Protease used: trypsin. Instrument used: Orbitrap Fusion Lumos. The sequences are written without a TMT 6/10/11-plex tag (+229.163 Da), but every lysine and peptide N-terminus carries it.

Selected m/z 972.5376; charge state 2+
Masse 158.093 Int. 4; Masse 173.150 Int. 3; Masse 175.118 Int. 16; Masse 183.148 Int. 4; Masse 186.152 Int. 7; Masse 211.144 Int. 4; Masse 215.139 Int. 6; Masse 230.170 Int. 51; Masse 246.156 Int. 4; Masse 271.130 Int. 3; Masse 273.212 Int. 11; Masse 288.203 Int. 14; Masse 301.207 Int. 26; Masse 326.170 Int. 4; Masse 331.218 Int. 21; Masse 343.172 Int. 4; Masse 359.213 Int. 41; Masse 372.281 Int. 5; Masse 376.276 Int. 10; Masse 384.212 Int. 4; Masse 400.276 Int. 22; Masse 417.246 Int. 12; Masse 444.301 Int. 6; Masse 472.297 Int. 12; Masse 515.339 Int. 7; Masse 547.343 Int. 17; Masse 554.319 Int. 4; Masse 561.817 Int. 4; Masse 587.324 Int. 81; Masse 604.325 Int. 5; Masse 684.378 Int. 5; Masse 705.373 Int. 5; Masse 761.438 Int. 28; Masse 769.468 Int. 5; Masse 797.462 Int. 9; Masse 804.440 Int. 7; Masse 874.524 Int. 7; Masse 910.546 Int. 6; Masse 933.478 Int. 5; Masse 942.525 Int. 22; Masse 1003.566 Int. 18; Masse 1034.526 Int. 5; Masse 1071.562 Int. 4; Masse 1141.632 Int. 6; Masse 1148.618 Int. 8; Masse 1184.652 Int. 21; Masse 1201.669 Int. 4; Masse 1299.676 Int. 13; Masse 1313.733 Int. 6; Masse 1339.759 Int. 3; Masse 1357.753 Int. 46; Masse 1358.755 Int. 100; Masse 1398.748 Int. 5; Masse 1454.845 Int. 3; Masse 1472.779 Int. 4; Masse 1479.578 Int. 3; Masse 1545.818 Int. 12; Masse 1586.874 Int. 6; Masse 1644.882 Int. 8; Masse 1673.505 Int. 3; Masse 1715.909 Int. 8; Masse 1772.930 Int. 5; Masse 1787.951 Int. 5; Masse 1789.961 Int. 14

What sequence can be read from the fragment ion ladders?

The precursor is at m/z 972.5376, its charge is 2+, and its neutral mass is 1943.061 Da.

The y ladder begins at 19.018 (water plus a proton) and is read from the C-terminus:
y1 175.118: +156.100 = R
y2 246.156: +71.038 = A
y ion 604.325: +358.169 = an unassigned stretch
y ion 705.373: +101.048 = T
y ion 804.440: +99.067 = V
y ion 933.478: +129.038 = E
y ion 1034.526: +101.048 = T
y ion 1357.753: +323.227 = an unassigned stretch
y ion 1472.779: +115.026 = D
How far from the last y ion to MH+? 471.29 = a mass that would fit E + L/I, after taking off the terminal +229.16

b series, N-terminal end first, starting from the mass of a proton (1.007):
b1 359.213: +358.206 = E with the terminal +229.16
b2 472.297: +113.084 = L/I
b3 587.324: +115.027 = D
b4 684.378: +97.054 = P
b5 797.462: +113.084 = L/I
b6 910.546: +113.084 = L/I

Combined: ELDPLLTEVT(358.169 Da)AR. These steps give only the mass of each gap. Any L could be I.

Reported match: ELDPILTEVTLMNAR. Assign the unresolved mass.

358.169 = LMN (calculated 358.167)
Calculated mass 1943.060 Da; observed 1943.061 Da.

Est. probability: 99%
Peak assignments: y1-NH3 = 158.09, y1 = 175.12, tag ion = 230.17, y2 = 246.16, internal-LDP = 326.17, a1 = 331.22, y3-NH3 = 343.17, b1 = 359.21, a2 = 444.30, b2 = 472.30, internal-PILTE = 554.32, b3 = 587.32, y5 = 604.33, b4 = 684.38, y6 = 705.37, a5 = 769.47, b5 = 797.46, y7 = 804.44, b6 = 910.55, y8 = 933.48, y9 = 1034.53, y12 = 1357.75, y13 = 1472.78